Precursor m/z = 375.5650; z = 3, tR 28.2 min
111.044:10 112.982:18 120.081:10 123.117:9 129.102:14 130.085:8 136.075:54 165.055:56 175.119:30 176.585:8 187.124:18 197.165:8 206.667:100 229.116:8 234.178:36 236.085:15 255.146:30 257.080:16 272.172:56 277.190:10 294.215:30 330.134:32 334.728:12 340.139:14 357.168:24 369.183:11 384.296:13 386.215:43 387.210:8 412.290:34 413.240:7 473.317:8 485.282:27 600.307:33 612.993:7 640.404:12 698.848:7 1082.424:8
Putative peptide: KVALLDVNPR, probability 99%
Elemental formula: C50H89N15O14; Calculated mass: 1123.6713 Da; Share of listed intensity explained: 35%; Bond coverage: 6 of 9; From protein: Probable transcription termination protein NusA (nusA, Q8U0M7); Position in protein: 104-113
Matched peaks: 175.12 = y1, 255.15 = y2-NH3, 272.17 = y2, 369.18 = y3-NH3, 384.30 = a4, 386.22 = y3, 412.29 = b4, 413.24 = int. ALLD, 485.28 = y4, 600.31 = y5, 640.40 = b6

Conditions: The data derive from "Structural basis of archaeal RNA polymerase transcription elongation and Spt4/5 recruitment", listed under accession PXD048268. Organism(s): Pyrococcus furiosus. Sample details: material: His-tag affinity eluate from cell lysate; genotype: His-tagged rpoD (RNA polymerase subunit D); treatment: pulldown bait: His-tagged RNA polymerase; time: 12 hours growth; medium: half-strength SME with yeast extract, peptone, pyruvate; setting: 95 °C, anaerobic. Digestion enzyme: trypsin. The mass spectrometer used for acquisition was Q Exactive HF.